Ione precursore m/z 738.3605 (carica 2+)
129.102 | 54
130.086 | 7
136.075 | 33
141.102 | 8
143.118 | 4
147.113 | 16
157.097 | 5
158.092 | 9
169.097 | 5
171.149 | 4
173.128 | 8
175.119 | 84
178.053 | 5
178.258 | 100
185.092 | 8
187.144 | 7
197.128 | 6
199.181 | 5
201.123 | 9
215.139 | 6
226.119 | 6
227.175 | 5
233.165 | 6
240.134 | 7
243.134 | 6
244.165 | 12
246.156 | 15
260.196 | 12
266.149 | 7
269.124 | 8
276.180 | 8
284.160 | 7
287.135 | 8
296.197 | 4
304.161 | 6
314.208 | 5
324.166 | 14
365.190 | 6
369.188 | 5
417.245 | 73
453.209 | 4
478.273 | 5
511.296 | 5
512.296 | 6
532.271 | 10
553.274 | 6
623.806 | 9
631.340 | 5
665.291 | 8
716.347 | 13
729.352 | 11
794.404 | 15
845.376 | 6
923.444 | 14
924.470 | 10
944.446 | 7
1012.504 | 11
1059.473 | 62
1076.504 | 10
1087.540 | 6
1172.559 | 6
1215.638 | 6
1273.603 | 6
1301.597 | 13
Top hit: [Gln->pyro-Glu]-QTPSREYVDLER
Chance of being right: 99%
Mods: cyclisation to pyroglutamate on the N-terminus
Molecular formula: C63H98N18O23
Theoretical neutral mass: 1474.7052 Da
Intensity explained: 48%
Bonds covered: 7 of 11
Precursor neutral mass: 1474.706 Da
Peaks accounted for:
  136.075 Imm-Y
  158.092 y(1)-17
  175.119 y(1)
  185.092 a(2)
  215.139 internal-LE-28
  243.134 internal-LE
  287.135 y(2)-17
  304.161 y(2)
  417.245 y(3)
  532.271 y(4)
  553.274 b(5)
  623.806 y(10)-17(2+)
  631.340 y(5)
  665.291 b(6)-17
  729.352 p-18(2+)
  794.404 y(6)
  845.376 b(7)
  923.444 y(7)
  944.446 b(8)
  1059.473 b(9)
  1172.559 b(10)
  1273.603 a(11)
  1301.597 b(11)

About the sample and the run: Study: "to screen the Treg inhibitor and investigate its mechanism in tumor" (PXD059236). Organism of origin: Homo sapiens. Sample conditions: strain: HEK293T expressing RUNX1-Clu-Myc; genotype: overexpression of RUNX1-Clu-Myc; treatment: MG132 then Lanatoside C; dose: MG132 5 µM; time: MG132 1 h, then Lanatoside C 6 h. The digestion used trypsin. Precursors were fragmented using HCD; instrument: Orbitrap Fusion Lumos.